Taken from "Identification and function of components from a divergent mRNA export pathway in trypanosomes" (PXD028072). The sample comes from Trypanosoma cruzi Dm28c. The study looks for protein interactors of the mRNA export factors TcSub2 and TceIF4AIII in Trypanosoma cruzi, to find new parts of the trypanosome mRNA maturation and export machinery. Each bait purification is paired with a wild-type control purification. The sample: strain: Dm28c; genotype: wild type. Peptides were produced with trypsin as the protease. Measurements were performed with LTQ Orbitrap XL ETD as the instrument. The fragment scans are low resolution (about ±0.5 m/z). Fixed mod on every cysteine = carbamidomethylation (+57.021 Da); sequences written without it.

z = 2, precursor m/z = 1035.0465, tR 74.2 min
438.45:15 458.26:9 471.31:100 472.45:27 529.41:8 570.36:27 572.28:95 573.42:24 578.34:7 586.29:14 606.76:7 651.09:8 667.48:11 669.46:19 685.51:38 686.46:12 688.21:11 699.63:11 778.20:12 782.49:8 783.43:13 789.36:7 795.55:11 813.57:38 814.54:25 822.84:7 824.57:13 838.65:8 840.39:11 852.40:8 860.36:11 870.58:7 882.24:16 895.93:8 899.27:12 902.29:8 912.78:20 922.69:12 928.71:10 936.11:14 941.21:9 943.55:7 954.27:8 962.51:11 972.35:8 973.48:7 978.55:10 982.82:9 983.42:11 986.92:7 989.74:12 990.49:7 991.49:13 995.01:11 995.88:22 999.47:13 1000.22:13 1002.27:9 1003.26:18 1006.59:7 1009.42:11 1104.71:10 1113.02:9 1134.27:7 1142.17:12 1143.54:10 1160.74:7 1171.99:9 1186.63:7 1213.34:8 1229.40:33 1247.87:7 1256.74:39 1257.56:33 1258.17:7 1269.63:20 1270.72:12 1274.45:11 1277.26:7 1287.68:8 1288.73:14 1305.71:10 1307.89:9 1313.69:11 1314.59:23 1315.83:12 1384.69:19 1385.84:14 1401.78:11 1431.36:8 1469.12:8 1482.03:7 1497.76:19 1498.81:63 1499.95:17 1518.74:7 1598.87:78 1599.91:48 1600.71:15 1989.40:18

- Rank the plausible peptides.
    [Gln->pyro-Glu]-QYPVVVLTCNVGALTPAQR (almost certain)

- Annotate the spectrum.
  471.31  y4 or b4
572.28  y5
1598.87  y15 or b15
1256.74  b11
813.57  y8
685.51  y6
1257.56  b11 iso1
570.36  b5
814.54  y8 iso1
573.42  y5 iso1
669.46  b6
1384.69  b13
1497.76  b14
1385.84  b13 iso1
686.46  y6 iso1
667.48  y6-H2O
1313.69  b12
795.55  y8-H2O
782.49  b7
1287.68  y12
1186.63  y11

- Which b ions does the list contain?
  b5, b6, b7, b11, b12, b13 and b14.

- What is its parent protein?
  Thimet oligopeptidase (TCDM_02893, V5B526), residues 414 to 432.

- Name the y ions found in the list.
  y5, y6, y8, y11 and y12.

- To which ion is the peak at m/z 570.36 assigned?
  m/z 570.36 is identified as b5, representing the first 5 residues (QYPVV), charge 1+.